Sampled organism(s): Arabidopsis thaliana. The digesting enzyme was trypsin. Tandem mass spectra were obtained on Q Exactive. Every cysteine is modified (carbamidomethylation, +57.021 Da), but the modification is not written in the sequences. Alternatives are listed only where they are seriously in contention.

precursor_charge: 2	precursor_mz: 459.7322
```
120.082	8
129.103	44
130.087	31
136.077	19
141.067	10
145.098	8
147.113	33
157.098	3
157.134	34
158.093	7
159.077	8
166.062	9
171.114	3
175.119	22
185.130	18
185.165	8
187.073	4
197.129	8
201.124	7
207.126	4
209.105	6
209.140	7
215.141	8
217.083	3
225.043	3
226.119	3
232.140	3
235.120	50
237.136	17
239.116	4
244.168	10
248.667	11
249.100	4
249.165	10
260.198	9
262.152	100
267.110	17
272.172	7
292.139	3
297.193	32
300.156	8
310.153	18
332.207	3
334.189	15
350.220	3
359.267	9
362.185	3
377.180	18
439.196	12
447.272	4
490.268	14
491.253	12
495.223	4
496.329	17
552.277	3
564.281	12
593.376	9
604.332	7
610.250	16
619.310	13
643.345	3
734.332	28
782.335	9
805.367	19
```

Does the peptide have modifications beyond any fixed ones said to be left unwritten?
Yes, the peptide has deamidation on N6.

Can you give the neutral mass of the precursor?
The expression (m/z − 1.00728) × 2 evaluates to 917.450 Da.

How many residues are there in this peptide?
Number of residues: 8.

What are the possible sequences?
LADEIN[+0.9840]SR, probability 99%

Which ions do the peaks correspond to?
157.134 = a2, 158.093 = y1-NH3, 175.119 = y1, 185.130 = b2, 262.152 = y2, 300.156 = b3, 310.153 = y5^2, 377.180 = y3, 490.268 = y4, 619.310 = y5, 734.332 = y6, 805.367 = y7

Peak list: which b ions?
b2 and b3.